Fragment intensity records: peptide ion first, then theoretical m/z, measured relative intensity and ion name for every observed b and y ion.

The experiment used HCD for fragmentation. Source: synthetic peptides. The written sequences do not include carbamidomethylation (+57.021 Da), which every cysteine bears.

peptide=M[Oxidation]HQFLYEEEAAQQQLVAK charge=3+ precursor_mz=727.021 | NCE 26
147.11 36 y1
218.15 100 y2
317.22 36 y3
430.30 10 y4
443.26 7 y8++
478.78 4 y9++
483.21 20 b7++
547.73 29 b8++
558.36 31 y5
612.26 65 b9++
647.77 25 b10++
673.31 56 b5
683.29 6 b11++
686.42 45 y6
747.32 6 b12++
811.35 9 b13++
814.48 56 y7
836.38 49 b6
875.38 28 b14++
885.52 66 y8
931.92 39 b15++
956.55 40 y9
965.42 40 b7
1085.59 17 y10
1094.46 26 b8
1223.50 30 b9

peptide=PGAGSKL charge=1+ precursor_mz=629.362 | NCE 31
155.08 16 b2
226.12 22 b3
260.20 21 y2
283.14 29 b4
347.23 15 y3
370.17 51 b5
404.25 25 y4
475.29 23 y5
498.27 100 b6
532.31 41 y6

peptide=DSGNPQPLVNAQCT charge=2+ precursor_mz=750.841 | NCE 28
120.07 5 y1
203.07 17 b2
260.09 3 b3
280.10 100 y2
374.13 54 b4
408.15 20 y3
471.18 11 b5
479.19 6 y4
593.23 25 y5
599.24 47 b6
692.30 6 y6
809.38 14 b8
902.44 61 y8
908.45 33 b9
1022.49 8 b10
1093.53 11 b11
1127.55 17 y10
1221.59 11 b12